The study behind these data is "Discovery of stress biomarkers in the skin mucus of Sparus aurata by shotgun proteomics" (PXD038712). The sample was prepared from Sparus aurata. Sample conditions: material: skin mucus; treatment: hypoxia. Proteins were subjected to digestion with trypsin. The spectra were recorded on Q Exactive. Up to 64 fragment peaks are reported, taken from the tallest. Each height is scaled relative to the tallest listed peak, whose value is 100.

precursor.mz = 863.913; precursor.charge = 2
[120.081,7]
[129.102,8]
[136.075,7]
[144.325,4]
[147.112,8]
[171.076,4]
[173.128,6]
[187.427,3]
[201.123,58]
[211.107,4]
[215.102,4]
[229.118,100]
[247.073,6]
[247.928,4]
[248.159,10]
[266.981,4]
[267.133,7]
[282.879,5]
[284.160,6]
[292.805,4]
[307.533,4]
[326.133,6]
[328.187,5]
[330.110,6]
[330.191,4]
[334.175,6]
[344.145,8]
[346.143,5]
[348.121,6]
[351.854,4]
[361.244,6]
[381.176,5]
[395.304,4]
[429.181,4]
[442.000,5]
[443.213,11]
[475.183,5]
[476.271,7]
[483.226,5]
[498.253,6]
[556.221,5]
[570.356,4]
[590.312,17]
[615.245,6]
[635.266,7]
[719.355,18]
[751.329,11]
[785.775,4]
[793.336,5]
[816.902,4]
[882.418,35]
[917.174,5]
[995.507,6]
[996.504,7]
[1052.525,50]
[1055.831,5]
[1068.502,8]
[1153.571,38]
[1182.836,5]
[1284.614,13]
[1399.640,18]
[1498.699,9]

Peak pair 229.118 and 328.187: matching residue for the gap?
Gap: 99.069 | Match: valine (V) | Residue mass: 99.068

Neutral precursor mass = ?
Taking the proton mass 1.00728 off the m/z and then multiplying by 2 gives 1725.811 Da.

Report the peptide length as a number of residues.
Peptide length = 15 residues.

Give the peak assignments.
129.10 y1-H2O, 136.08 imm. Y, 147.11 y1, 201.12 a2, 211.11 b2-H2O, 215.10 int VD, 229.12 b2, 247.07 int DM, 248.16 y2, 326.13 int EVD-H2O, 328.19 b3, 330.11 int DMT-H2O, 334.18 int GLY, 344.15 int EVD, 346.14 int VDM, 348.12 int DMT, 361.24 y3, 443.21 b4, 475.18 int EVDM, 476.27 y4, 498.25 y8 2+, 590.31 y5, 719.36 y6, 882.42 y7, 995.51 y8, 996.50 y8 13C, 1052.53 y9, 1153.57 y10, 1284.61 y11, 1399.64 y12, 1498.70 y13

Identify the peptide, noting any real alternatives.
VEVDMTGLYENDLTK
Confidence: 99%